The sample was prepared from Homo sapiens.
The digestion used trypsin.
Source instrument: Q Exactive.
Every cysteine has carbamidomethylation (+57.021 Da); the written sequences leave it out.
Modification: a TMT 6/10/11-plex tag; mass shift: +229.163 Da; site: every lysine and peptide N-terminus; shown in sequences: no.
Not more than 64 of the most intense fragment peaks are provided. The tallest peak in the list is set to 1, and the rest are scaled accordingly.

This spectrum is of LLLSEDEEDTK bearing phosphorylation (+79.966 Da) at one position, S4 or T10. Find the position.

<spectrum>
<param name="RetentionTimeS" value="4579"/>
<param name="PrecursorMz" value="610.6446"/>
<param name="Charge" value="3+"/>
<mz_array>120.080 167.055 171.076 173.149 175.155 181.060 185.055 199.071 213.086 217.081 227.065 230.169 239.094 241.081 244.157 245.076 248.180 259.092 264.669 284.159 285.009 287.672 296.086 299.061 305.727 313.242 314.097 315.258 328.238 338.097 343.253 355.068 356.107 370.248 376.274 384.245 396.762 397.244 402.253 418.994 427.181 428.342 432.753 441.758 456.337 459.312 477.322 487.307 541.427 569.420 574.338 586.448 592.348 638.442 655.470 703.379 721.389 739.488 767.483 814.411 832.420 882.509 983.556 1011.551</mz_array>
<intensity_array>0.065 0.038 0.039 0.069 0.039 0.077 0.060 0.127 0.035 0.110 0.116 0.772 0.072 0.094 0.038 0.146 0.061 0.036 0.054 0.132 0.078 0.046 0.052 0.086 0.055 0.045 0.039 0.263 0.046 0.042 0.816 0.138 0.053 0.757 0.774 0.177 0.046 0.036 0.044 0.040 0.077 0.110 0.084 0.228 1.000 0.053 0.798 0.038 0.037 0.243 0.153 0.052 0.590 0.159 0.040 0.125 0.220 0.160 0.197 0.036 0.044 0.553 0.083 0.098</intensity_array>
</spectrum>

The answer is S4, corresponding to LLLS[+79.9663]EDEEDTK. For y2 at 477.322, y3 at 592.348 and y4 at 721.389, S4 gives a match and placement on T10 gives none.

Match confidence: very high, 99%
Assignments:
199.071	int(DT-H2O)
217.081	int(DT)
227.065	int(ED-H2O)
230.169	intact tag
241.081	int(EE-H2O)
245.076	int(ED)
259.092	int(EE)
287.672	y3-H2O 2+
315.258	a1
343.253	b1
376.274	y1
428.342	a2
456.337	b2
459.312	y2-H2O
477.322	y2
541.427	a3
569.420	b3
574.338	y3-H2O
592.348	y3
638.442	b4-H3PO4
703.379	y4-H2O
721.389	y4
767.483	b5-H3PO4
832.420	y5-H2O
882.509	b6-H3PO4
1011.551	b7-H3PO4